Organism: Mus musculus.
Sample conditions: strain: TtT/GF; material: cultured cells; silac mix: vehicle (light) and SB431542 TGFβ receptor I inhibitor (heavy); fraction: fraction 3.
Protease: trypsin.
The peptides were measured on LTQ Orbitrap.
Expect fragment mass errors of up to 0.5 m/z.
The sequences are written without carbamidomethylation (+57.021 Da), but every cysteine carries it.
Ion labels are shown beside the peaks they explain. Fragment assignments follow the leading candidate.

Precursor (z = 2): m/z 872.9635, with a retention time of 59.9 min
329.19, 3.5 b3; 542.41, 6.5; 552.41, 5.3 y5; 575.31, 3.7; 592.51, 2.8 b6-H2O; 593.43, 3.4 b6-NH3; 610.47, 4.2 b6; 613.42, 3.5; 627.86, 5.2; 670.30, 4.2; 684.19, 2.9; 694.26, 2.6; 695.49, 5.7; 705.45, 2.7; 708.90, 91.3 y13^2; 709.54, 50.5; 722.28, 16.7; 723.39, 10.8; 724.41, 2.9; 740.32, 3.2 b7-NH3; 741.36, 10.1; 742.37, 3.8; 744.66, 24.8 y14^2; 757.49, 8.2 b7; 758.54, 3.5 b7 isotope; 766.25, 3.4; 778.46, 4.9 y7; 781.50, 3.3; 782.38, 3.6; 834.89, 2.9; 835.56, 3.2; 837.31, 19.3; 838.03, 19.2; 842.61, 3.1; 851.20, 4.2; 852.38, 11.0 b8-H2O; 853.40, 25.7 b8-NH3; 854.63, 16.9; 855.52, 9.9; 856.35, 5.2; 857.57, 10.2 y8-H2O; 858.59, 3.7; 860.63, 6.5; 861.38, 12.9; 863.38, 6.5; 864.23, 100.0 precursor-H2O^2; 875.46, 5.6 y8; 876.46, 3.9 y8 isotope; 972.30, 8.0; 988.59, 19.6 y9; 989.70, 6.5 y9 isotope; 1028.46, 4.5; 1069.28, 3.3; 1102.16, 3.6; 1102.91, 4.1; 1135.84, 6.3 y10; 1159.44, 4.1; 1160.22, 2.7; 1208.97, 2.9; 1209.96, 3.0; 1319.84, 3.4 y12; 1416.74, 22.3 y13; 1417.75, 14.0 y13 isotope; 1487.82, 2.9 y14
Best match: QEAPPSFLPPEASQLK[+6.0201], firm
Chemical formula: C73[13C]6H123N19O25
Mass error: -0.8 ppm
Explained intensity: 57%
Backbone bonds with an ion: 8 of 15
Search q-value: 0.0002
Protein: Heterogeneous nuclear ribonucleoprotein U-like protein 1 (Hnrnpul1, Q8VDM6)
Stretches of unproven order: Q1-E2, P5-S6, P10-E11, A12-K16